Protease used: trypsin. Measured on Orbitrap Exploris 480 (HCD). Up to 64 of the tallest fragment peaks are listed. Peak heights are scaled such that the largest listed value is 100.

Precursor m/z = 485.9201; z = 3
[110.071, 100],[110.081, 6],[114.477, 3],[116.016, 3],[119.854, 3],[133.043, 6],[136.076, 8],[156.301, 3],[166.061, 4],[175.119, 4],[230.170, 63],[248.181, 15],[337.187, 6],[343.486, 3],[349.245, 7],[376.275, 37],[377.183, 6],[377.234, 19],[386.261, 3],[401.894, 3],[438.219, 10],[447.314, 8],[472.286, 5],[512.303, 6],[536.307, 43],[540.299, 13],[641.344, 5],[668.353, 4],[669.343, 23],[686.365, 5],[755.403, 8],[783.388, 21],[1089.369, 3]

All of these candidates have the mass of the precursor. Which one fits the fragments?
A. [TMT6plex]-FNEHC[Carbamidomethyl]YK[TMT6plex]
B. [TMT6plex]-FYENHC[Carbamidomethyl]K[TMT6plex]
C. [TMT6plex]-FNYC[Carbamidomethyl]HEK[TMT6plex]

Option B, [TMT6plex]-FYENHC[Carbamidomethyl]K[TMT6plex]. In terms of matched b and y ions, the counts are 2 for A, 7 for B and 2 for C.

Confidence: firm
Ion assignments: Imm-H (110.071); Imm-C(cam) (133.043); Imm-Y (136.076); cleaved tag (230.170); y3^2+ (337.187); a1 (349.245); y1 (376.275); b1 (377.234); a2 (512.303); y2 (536.307); b2 (540.299); a3 (641.344); b3 (669.343); b4 (783.388)